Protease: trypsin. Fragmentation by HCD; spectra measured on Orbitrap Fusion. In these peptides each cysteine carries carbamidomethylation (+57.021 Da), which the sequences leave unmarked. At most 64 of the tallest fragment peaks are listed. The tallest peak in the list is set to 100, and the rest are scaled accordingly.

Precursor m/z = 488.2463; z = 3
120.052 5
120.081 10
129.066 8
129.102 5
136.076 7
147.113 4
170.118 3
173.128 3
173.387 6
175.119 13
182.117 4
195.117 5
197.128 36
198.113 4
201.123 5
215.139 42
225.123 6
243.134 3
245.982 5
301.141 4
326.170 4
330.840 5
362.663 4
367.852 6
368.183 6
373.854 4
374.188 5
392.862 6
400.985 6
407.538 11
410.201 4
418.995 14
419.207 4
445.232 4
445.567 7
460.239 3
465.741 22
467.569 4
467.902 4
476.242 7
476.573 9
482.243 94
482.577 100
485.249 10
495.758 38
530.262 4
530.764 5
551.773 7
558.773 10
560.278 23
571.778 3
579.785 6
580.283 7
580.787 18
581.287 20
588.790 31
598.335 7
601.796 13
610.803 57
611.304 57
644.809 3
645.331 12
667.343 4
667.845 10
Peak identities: nothing assigned
Candidate sequences: no confident match
Neutral mass: 1461.717 Da